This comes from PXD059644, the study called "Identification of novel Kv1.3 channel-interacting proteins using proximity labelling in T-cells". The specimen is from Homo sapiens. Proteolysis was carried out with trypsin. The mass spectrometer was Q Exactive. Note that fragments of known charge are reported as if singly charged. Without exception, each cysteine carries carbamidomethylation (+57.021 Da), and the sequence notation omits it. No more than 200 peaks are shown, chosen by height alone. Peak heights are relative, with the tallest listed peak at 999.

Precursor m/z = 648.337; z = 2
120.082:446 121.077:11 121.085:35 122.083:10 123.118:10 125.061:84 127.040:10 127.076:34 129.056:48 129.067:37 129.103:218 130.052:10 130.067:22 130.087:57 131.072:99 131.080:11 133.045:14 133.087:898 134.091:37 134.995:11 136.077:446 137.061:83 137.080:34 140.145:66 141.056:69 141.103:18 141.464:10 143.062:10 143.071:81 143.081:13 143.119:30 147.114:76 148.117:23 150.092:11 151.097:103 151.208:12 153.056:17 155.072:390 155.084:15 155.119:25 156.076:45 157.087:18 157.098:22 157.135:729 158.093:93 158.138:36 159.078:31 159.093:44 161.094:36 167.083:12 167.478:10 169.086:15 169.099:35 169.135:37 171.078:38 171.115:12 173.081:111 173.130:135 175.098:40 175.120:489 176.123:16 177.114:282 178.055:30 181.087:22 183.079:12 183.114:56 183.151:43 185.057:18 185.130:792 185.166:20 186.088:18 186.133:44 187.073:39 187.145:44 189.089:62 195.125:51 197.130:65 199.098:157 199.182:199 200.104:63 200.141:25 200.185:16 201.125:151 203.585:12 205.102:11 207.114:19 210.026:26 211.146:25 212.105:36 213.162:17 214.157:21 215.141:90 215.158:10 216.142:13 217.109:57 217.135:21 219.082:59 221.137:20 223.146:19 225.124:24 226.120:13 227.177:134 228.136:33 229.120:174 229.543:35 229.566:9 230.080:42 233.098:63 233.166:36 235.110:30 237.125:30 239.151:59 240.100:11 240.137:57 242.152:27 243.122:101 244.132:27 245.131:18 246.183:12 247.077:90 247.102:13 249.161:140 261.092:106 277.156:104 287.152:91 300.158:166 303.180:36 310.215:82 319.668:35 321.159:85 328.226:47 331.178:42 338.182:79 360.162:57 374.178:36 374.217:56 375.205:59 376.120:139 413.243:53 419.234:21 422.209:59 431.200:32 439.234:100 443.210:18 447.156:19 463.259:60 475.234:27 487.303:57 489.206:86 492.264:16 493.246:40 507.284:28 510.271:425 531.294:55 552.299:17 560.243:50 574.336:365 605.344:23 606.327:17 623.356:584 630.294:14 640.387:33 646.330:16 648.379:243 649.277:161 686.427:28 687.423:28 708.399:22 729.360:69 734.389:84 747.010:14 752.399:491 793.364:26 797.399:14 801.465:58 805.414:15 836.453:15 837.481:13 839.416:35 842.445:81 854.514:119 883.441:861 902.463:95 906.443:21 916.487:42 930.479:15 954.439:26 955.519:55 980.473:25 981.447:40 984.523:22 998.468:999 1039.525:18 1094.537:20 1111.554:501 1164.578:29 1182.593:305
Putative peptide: LALDMEIATYR (99%)
Modified residues: none; Elemental formula: C57H94N14O18S; Share of listed intensity explained: 50%; Cleavages seen: 10 of 10; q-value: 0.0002; Order taken from the database: none
Peak assignments: [(175.12, "y1+ +R"), (338.18, "y2+ +Y"), (439.23, "y3+ +T"), (510.27, "y4+ +A"), (623.36, "y5+ +I"), (752.40, "y6+ +E"), (883.44, "y7+ +M"), (998.47, "y8+ +D"), (1111.55, "y9+ +L"), (1182.59, "y10+ +A"), (185.13, "b2+ +LA"), (413.24, "b4+ +LD"), (158.09, "y1-NH3+"), (321.16, "y2-NH3+"), (422.21, "y3-NH3+"), (492.26, "y4-H2O+"), (493.25, "y4-NH3+"), (605.34, "y5-H2O+"), (606.33, "y5-NH3+"), (303.18, "y5-H2O++"), (734.39, "y6-H2O+"), (981.45, "y8-NH3+"), (1094.54, "y9-NH3+"), (1164.58, "y10-H2O+"), (157.14, "a2+"), (201.13, "internal-LD-CO"), (219.08, "internal-DM-CO"), (229.12, "internal-LD"), (233.10, "internal-ME-CO"), (247.08, "internal-DM"), (261.09, "internal-ME"), (300.16, "internal-ALD"), (360.16, "internal-LDM"), (374.18, "internal-MEI"), (376.12, "internal-DME"), (431.20, "internal-ALDM"), (489.21, "internal-LDME"), (136.08, "immonium Y"), (137.08, "immonium Y isotope"), (158.14, "a2+ isotope"), (176.12, "y1+ isotope"), (186.13, "b2+ isotope")]